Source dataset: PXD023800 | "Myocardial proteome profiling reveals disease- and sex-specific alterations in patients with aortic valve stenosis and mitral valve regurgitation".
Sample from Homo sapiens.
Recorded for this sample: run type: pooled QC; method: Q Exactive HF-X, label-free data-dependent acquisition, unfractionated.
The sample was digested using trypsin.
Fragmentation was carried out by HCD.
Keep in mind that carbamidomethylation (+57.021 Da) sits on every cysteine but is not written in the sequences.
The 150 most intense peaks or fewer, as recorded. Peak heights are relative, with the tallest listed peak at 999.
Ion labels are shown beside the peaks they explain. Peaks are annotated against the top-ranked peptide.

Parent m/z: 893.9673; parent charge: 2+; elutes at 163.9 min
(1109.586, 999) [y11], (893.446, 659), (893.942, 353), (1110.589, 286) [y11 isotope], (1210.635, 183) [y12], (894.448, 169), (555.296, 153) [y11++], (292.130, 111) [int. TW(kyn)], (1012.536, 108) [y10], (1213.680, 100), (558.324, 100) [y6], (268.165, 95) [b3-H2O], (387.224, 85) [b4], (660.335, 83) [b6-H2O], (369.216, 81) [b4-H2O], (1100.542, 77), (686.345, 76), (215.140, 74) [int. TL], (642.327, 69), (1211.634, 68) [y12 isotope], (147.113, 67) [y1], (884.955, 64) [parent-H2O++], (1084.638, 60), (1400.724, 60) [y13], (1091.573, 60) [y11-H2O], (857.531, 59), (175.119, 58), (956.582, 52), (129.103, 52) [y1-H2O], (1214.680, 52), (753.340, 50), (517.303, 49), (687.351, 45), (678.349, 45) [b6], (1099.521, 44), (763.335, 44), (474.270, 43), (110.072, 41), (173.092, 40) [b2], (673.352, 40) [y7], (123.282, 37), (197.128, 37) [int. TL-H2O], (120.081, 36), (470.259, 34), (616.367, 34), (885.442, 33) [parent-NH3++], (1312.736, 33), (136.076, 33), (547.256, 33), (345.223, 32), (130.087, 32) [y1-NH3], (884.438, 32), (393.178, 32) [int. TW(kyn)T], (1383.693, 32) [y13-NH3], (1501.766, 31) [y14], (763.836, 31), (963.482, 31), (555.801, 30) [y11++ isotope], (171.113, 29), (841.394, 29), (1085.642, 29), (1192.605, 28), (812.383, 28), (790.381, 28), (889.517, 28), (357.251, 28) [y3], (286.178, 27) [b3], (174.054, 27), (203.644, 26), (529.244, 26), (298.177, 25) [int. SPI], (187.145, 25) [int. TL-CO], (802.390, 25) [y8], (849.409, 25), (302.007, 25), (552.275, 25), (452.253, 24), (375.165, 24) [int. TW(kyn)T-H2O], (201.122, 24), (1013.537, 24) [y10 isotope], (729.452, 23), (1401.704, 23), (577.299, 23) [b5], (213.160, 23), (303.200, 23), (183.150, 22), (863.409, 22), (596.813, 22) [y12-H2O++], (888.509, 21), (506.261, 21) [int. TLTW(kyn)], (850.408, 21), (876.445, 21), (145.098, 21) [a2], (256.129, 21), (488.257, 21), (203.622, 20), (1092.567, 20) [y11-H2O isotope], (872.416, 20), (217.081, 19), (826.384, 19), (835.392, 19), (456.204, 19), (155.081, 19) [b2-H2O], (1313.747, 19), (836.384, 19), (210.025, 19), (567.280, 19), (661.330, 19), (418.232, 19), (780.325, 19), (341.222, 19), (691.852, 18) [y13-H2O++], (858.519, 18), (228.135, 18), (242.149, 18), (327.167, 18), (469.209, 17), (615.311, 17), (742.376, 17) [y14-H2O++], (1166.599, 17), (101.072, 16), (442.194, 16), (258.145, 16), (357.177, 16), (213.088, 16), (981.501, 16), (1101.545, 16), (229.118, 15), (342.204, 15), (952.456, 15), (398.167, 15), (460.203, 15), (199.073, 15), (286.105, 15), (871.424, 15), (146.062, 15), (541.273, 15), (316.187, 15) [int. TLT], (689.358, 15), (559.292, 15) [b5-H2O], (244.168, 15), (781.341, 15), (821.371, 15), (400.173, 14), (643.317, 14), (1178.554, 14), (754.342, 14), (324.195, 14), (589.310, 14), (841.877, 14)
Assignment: ATLTW(kyn)TPPLEDGGSPIK, probability 90%
Elemental formula: C80H127N19O27
Calculated monoisotopic mass: 1785.9149 Da
Protein match: Titin (TTN, Q8WZ42)
Position in protein: 21416-21432
Taxon: Homo sapiens
Measured neutral mass: 1785.920 Da